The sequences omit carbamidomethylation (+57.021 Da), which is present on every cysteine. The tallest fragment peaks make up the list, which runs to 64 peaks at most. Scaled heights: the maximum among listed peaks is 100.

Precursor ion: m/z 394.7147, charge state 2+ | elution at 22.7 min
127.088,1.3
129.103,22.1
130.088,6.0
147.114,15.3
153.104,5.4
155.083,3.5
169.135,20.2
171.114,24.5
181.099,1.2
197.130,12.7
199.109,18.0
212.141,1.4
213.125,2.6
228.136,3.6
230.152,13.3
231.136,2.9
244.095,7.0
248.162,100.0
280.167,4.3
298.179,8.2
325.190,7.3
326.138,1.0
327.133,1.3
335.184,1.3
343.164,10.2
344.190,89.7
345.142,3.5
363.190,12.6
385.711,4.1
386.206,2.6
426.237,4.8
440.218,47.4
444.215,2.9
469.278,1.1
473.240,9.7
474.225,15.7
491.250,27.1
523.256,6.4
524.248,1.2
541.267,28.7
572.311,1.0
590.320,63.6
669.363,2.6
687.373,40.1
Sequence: TPVQDTK, 99%
Precursor error: +9.2 ppm
Explained intensity: 97%
Protein's organism: Homo sapiens
Stretches of unproven order: none
Assignments:
127.088,1.3 <unknown>
129.103,22.1 <y1-H2O>
130.088,6.0 <y1-NH3>
147.114,15.3 <y1>
153.104,5.4 <unknown>
155.083,3.5 <unknown>
169.135,20.2 <int PV-CO>
171.114,24.5 <a2>
181.099,1.2 <b2-H2O>
197.130,12.7 <int PV>
199.109,18.0 <b2>
212.141,1.4 <unknown>
213.125,2.6 <unknown>
228.136,3.6 <int VQ>
230.152,13.3 <y2-H2O>
231.136,2.9 <y2-NH3>
244.095,7.0 <int QD>
248.162,100.0 <y2>
280.167,4.3 <b3-H2O>
298.179,8.2 <b3>
325.190,7.3 <int PVQ>
326.138,1.0 <unknown>
327.133,1.3 <int QDT-H2O>
335.184,1.3 <y6-H2O 2+>
343.164,10.2 <int VQD>
344.190,89.7 <y6 2+>
345.142,3.5 <int QDT>
363.190,12.6 <y3>
385.711,4.1 <precursor-H2O 2+>
386.206,2.6 <unknown>
426.237,4.8 <b4>
440.218,47.4 <int PVQD>
444.215,2.9 <int VQDT>
469.278,1.1 <unknown>
473.240,9.7 <y4-H2O>
474.225,15.7 <y4-NH3>
491.250,27.1 <y4>
523.256,6.4 <b5-H2O>
524.248,1.2 <unknown>
541.267,28.7 <b5>
572.311,1.0 <y5-H2O>
590.320,63.6 <y5>
669.363,2.6 <y6-H2O>
687.373,40.1 <y6>

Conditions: The sample was sourced from Homo sapiens. Fragment ions were generated by HCD.